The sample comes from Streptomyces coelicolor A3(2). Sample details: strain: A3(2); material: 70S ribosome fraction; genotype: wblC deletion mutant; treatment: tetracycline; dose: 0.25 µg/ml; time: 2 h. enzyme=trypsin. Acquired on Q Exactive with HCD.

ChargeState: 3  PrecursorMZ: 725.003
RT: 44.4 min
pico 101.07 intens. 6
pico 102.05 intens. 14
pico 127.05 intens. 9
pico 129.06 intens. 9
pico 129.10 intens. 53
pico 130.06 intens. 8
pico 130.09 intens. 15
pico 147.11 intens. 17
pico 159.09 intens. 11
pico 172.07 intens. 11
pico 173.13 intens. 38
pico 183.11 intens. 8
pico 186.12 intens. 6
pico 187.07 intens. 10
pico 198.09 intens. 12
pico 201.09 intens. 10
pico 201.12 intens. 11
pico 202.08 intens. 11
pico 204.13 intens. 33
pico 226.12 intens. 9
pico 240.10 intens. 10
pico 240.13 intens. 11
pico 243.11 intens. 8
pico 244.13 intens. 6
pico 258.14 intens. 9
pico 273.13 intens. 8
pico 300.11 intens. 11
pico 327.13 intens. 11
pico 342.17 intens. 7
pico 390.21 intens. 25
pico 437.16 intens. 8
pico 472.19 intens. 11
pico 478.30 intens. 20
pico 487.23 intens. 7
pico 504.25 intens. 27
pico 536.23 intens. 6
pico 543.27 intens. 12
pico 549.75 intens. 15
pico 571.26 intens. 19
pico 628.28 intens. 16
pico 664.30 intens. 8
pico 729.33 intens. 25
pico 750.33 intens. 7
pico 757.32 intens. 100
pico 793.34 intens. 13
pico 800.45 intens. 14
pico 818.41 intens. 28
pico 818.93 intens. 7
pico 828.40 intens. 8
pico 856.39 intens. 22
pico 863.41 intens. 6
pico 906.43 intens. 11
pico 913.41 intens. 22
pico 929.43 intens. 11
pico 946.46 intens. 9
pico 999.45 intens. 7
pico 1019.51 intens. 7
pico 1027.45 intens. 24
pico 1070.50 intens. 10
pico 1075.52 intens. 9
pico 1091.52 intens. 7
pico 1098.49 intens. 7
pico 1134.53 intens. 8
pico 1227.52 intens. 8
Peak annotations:
  101.07 imm Q
  102.05 imm E
  129.10 y1-H2O
  130.09 y1-NH3
  147.11 y1
  159.09 imm W
  172.07 internal-GN
  173.13 internal-TV-CO
  183.11 internal-TV-H2O
  186.12 y2-H2O
  187.07 internal-GE
  201.09 internal-AE
  201.12 internal-TV
  202.08 internal-SN
  204.13 y2
  240.13 internal-TVG-H2O
  243.11 internal-GNA
  258.14 internal-TVG
  300.11 b2
  342.17 internal-NIN
  390.21 y3
  472.19 b4
  487.23 y4-NH3
  504.25 y4
  543.27 a5
  549.75 b11^2
  571.26 b5
  628.28 b6
  729.33 a7
  757.32 b7
  818.41 y7
  828.40 a8
  856.39 b8
  913.41 b9
  929.43 y8-NH3
  946.46 y8
  999.45 a10
  1027.45 b10
  1070.50 a11
  1075.52 y9
  1098.49 b11
Putative peptide: C[+39.9949]RATVGEVGNAEQSNINWGK, 75%